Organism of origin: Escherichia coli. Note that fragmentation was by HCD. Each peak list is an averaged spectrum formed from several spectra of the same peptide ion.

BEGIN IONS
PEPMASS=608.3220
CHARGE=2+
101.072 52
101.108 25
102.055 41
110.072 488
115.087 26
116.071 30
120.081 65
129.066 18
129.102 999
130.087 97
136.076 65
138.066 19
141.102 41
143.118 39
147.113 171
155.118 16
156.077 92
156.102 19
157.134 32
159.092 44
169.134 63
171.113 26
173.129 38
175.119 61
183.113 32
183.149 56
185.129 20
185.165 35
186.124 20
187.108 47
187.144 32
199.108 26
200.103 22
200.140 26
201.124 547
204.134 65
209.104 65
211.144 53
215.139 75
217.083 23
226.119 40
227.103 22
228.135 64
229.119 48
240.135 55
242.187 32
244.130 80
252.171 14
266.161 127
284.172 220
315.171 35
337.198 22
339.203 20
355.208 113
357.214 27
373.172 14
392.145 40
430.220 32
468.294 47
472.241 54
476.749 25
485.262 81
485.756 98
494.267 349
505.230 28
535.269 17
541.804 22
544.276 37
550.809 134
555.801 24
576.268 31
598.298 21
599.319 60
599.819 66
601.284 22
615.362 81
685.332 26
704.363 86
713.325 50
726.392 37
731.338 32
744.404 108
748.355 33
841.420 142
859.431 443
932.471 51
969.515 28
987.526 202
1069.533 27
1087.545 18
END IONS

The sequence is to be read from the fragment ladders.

The precursor's neutral mass is 1214.629 Da, given m/z 608.3220 and charge 2+.

y ions, from the C-terminus, starting at water plus a proton (19.018):
y1 147.113: +128.095 = K
y2 284.172: +137.059 = H
y3 355.208: +71.036 = A
y4 468.294: +113.086 = L/I
y5 615.362: +147.068 = F
y6 744.404: +129.042 = E
y7 859.431: +115.027 = D
y8 987.526: +128.095 = K
Step from the final y ion to the whole peptide (MH+): 228.11 = a gap, perhaps D + L/I, or E + V, or M + P

Take a proton (1.007) as the start and read the b series from the N-terminus:
b2 229.119: +228.112 = a gap, perhaps D + L/I, or E + V, or M + P
b3 357.214: +128.095 = K
b4 472.241: +115.027 = D
b5 601.284: +129.043 = E
b6 748.355: +147.071 = F
b8 932.471: +184.116 = a gap, perhaps A + L/I
b9 1069.533: +137.062 = H
Gap from the last b ion to MH+ - H2O: 128.09 = K

From these steps alone: {228.112}KDEFLAHK. L = Leu or Ile.

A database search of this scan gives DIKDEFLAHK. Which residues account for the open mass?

228.112: DI, 228.111 by calculation
Its calculated mass is 1214.630 Da, and the precursor gives 1214.629.

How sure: high
Fragment ions:
y1-H2O	129.10
a2	201.12
immonium H	110.07
y7	859.43
y8++	494.27
y2	284.17
y8	987.53
y1	147.11
y7-H2O	841.42
y9++	550.81
y2-H2O	266.16
y3	355.21
y6	744.40
y8-NH3++	485.76
y1-NH3	130.09
y8-H2O++	485.26
y5	615.36
internal-KD	244.13
parent-H2O++ 13C	599.82
internal-AH	209.10
immonium F	120.08
parent-H2O++	599.32
b4	472.24
b8	932.47
b2	229.12
y4	468.29
immonium E	102.06
internal-DEF	392.15
y6-H2O	726.39
b6	748.36
y7++	430.22
internal-IK	242.19
internal-LA-CO	157.13
internal-DEFL	505.23
y8-H2O	969.52
b9	1069.53
b3	357.21
immonium K	101.11
y3-H2O	337.20
y9-H2O++	541.80
b5	601.28
internal-LA	185.13
b3-H2O	339.20
b9++	535.27
internal-KDE	373.17